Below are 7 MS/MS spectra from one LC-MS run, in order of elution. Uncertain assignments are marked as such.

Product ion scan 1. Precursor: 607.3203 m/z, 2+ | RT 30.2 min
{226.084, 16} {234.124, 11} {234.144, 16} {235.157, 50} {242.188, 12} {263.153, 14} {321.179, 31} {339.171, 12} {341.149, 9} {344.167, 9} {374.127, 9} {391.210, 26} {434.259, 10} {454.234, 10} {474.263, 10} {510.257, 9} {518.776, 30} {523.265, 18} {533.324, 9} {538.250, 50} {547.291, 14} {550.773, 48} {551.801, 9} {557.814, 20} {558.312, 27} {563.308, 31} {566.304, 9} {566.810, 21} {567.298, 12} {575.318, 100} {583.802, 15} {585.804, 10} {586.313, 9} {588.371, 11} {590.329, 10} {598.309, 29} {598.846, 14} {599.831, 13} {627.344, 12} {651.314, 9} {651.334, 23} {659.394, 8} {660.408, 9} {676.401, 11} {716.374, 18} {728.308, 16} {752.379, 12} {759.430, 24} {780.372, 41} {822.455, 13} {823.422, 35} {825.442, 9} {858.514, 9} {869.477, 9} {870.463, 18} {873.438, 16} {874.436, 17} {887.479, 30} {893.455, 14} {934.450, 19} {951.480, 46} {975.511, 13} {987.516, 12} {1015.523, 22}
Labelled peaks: 234.144 -> y2 +SK, 321.179 -> y3 +S, 434.259 -> y4 +L, 563.308 -> y5 +E, 676.401 -> y6 +I, 538.250 -> b4, 651.334 -> b5 +I, 780.372 -> b6 +E, 893.455 -> b7 +L, 752.379 -> a6, 598.309 -> p-H2O(2+)
ID: (fo)-LHQMIELSSK (very low)

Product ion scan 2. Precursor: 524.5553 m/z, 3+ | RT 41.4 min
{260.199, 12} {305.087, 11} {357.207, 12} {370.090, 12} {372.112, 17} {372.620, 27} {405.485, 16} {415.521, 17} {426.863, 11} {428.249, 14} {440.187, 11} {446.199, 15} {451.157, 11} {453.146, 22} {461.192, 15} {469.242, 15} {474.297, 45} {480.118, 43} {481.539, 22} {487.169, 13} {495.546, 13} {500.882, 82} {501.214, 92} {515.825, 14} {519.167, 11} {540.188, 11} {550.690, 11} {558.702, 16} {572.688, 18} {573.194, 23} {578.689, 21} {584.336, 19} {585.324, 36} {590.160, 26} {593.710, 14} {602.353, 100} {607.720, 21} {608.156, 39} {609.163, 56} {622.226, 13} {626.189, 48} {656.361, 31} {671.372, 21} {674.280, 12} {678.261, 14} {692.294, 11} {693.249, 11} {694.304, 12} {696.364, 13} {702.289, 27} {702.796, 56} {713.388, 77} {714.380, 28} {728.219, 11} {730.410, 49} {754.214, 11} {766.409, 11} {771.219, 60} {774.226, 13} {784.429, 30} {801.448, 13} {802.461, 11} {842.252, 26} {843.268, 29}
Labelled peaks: 260.199 -> y2 +LK, 474.297 -> y4 +DV, 602.353 -> y5 +Q, 730.410 -> y6 +Q, 801.448 -> y7 +A, 702.289 -> y12(2+), 500.882 -> y13(3+) +P, 608.156 -> b6, 771.219 -> b7 +Y, 842.252 -> b8 +A, 584.336 -> y5-H2O, 585.324 -> y5-NH3, 713.388 -> y6-NH3, 784.429 -> y7-NH3, 501.214 -> y13(3+) 13C
ID: APGAEEYAQQDVLK plus an iron(III) ion in place of three protons (+52.911 Da), site not determined (high)
Organism: Homo sapiens

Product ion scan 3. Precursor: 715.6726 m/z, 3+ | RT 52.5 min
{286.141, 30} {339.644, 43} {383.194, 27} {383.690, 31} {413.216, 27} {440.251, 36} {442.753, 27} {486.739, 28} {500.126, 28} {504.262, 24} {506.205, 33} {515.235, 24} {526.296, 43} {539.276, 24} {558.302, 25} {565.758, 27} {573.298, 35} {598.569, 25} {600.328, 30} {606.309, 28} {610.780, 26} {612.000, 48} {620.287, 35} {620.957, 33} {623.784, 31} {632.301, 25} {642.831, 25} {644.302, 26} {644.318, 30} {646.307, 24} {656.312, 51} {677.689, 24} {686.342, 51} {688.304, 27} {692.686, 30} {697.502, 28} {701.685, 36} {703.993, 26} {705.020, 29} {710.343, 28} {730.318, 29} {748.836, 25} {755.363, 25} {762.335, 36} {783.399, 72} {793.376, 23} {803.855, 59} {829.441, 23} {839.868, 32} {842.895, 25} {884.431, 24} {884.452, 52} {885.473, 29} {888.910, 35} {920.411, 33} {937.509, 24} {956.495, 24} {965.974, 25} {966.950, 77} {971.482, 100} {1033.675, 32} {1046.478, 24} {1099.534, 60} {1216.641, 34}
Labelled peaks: 413.216 -> y3 +HEK, 526.296 -> y4 +I, 783.399 -> y6 +QE, 884.452 -> y7 +T, 971.482 -> y8 +S, 1099.534 -> y9 +Q, 730.318 -> y12(2+) +C(pam)DA, 803.855 -> y13(2+) +F, 888.910 -> y15(2+) +VA, 644.302 -> y17(3+) +AT(-h2o), 286.141 -> b3 +DVA, 539.276 -> b6 +T(-h2o)VA, 686.342 -> b7 +F, 1046.478 -> b10 +C(pam)DA, 383.194 -> y6-H2O(2+), 383.690 -> y6-NH3(2+)
ID: DVAT(-h2o)VAFC(pam)DAQSTQEIHEK (moderate) / D(-h2o)VATVAFC(pam)DAQSTQEIHEK (very low)
Organism: Homo sapiens

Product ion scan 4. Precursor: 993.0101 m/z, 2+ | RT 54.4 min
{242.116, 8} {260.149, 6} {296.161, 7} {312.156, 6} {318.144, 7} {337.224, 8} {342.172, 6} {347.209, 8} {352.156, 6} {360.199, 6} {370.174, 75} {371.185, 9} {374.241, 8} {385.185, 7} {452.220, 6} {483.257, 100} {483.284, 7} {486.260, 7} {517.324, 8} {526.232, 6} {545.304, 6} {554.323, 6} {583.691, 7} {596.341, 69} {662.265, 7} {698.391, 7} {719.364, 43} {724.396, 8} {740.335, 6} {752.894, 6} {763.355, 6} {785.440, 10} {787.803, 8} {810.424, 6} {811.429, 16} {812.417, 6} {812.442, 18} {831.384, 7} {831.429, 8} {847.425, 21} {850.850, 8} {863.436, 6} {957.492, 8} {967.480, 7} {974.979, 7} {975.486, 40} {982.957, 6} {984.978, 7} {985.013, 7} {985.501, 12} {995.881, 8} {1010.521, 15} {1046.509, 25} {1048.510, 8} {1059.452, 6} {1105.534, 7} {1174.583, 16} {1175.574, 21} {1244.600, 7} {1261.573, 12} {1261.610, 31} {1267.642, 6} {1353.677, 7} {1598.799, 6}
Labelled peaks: 719.364 -> y7, 847.425 -> y8 +Q, 975.486 -> y9 +Q, 1046.509 -> y10 +A, 1174.583 -> y11 +Q, 1261.610 -> y12 +S, 242.116 -> b3 +(fo)-AAA, 370.174 -> b4 +Q, 483.257 -> b5 +L, 596.341 -> b6 +L, 724.396 -> b7 +Q, 811.429 -> b8 +S, 1010.521 -> b10 +QA, 1353.677 -> b13 +QQS, 486.260 -> y4-H2O, 1244.600 -> y12-NH3, 1598.799 -> y15-NH3, 863.436 -> y16-H2O(2+), 352.156 -> b4-H2O, 385.185 -> internal GAQQ
ID: (fo)-AAAQLLQSQAQQSGAQQTK (high)
Chemical formula: C81H137N27O31 | Theoretical neutral mass: 1983.9974 Da | Organism: Homo sapiens | Order taken from the database: A1-A3, G14-K19

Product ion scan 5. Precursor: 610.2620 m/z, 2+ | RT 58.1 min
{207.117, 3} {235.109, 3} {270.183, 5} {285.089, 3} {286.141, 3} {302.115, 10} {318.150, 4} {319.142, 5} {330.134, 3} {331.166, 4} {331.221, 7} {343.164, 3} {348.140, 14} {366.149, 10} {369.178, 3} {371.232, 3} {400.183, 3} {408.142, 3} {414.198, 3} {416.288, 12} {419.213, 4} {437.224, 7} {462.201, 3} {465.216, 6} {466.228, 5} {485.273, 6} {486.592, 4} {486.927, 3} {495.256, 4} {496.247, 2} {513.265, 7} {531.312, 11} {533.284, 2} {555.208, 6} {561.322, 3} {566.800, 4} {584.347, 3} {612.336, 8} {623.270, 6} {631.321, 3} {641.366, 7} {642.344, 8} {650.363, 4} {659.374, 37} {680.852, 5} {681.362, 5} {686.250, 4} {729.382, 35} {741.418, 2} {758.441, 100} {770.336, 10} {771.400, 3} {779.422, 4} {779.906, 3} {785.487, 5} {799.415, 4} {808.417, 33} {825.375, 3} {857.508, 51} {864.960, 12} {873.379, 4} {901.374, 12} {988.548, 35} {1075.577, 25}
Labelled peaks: 319.142 -> y2 +WN, 331.166 -> b3 +SKD, 623.270 -> b5 +YE, 770.336 -> b6 +F, 901.374 -> b7 +M, 302.115 -> y2-NH3, 873.379 -> a7
ID: SKDYEFMWN (low)

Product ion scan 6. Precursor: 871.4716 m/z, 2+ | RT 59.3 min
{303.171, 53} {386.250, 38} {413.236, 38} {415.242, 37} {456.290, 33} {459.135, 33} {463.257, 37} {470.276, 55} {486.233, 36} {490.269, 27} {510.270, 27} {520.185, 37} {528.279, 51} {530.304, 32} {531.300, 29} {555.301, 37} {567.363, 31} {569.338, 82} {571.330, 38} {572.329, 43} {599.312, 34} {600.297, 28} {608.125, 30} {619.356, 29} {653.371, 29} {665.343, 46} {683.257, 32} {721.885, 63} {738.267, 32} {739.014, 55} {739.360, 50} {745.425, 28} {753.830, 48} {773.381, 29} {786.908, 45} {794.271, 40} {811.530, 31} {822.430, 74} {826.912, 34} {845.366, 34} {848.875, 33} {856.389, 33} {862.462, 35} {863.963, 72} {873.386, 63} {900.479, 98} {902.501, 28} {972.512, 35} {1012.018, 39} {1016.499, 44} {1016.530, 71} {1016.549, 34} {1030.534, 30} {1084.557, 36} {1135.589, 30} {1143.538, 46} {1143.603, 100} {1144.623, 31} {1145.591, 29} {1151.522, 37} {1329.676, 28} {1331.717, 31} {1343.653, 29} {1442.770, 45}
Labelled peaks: 303.171 -> y2 +QR, 530.304 -> y4 +NI, 900.479 -> y7 +EIQ, 1143.603 -> y9 +KD, 1329.676 -> y10 +W, 665.343 -> y10(2+), 1442.770 -> y11 +L, 721.885 -> y11(2+), 413.236 -> b4, 599.312 -> b5 +W, 1084.557 -> b9
ID: VAELWKDEIQNIQR (moderate)

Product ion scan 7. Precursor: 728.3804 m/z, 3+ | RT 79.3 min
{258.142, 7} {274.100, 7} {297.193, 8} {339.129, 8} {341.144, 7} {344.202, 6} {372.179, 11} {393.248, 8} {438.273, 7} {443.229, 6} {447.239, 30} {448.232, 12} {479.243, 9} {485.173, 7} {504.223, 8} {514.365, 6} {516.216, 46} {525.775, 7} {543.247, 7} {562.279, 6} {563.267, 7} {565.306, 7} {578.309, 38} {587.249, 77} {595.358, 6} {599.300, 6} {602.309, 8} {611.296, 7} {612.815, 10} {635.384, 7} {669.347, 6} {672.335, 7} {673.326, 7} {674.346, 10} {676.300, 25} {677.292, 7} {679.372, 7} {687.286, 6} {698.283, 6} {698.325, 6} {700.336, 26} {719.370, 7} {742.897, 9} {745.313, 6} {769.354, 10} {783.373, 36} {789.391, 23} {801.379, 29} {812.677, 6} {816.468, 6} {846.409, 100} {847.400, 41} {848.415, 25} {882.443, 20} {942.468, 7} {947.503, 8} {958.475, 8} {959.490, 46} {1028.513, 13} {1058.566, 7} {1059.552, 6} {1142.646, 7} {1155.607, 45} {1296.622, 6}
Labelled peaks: 447.239 -> y5, 676.300 -> y7 +ND, 789.391 -> y8 +L, 846.409 -> y9 +G, 959.490 -> y10 +I, 1058.566 -> y11 +V, 1155.607 -> y12 +P, 578.309 -> y12(2+), 516.216 -> b4, 587.249 -> b5 +A, 700.336 -> b6 +I, 801.379 -> b7 +T, 1028.513 -> b10 +VGA, 942.468 -> y10-NH3, 947.503 -> y20-NH3(2+), 783.373 -> b7-H2O, 882.443 -> b8-H2O
ID: (fo)-IMDQAITVGAPVIGLNDSGGAR (high)
Chemical formula: C92H155N27O32S | Theoretical neutral mass: 2182.1052 Da | Organism: Homo sapiens | Order taken from the database: I1-Q4, V8-A10, N16-D17, S18-R22

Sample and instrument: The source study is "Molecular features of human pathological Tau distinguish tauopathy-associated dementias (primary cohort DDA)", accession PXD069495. The analysed material came from Homo sapiens. Proteolysis: trypsin. The data come from timsTOF Pro.